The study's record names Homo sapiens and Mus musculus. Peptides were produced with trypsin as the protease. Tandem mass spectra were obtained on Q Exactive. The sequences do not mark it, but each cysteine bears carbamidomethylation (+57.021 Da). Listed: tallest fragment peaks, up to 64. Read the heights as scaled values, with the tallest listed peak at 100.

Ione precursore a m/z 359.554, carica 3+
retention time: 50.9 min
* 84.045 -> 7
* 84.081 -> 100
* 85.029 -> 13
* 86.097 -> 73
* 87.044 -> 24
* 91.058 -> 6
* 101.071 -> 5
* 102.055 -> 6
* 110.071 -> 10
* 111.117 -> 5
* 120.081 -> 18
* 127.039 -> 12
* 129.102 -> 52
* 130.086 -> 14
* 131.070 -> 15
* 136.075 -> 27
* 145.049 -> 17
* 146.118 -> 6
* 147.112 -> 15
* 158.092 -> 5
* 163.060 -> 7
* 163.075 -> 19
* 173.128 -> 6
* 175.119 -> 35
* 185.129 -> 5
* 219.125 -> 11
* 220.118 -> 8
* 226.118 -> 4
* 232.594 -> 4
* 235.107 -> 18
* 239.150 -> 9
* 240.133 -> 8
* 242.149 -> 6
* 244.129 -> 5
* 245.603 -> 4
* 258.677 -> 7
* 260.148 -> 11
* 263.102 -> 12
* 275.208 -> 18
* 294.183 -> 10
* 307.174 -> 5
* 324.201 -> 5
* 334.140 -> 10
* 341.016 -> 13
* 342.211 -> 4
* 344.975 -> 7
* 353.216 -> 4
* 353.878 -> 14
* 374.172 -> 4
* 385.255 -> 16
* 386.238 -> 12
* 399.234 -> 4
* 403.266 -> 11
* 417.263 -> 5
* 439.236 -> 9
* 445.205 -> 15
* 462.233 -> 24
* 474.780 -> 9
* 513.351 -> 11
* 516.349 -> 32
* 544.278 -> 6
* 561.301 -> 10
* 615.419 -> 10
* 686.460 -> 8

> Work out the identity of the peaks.
84.045: imm. Q-NH3
84.081: imm. K-NH3
86.097: imm. L/I
101.071: imm. Q
120.081: imm. F
129.102: y1-H2O
130.086: y1-NH3
147.112: y1
226.118: b2-H2O
244.129: b2
258.677: y4^2+
275.208: y2
334.140: int(N(+0.98)FA)
353.878: precursor-NH3^3+
374.172: b3-NH3
385.255: y3-H2O
386.238: y3-NH3
403.266: y3
417.263: y7^2+
445.205: b4-NH3
462.233: b4
474.780: y8^2+
516.349: y4
544.278: b5-NH3
561.301: b5
615.419: y5
686.460: y6

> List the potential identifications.
1. KN(+0.98)FAVLQKK (99%)

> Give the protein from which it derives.
Clustered mitochondria protein homolog (CLUH, O75153, Homo sapiens), residues 295 to 303 (other genes whose proteins hold it: 1).

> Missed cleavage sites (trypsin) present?
The peptide has 2, after K1 and K8.

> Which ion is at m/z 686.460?
The signal at m/z 686.460 is annotated y6: the last 6 residues (AVLQKK), charge 1+.

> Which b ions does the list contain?
b2, b4 and b5.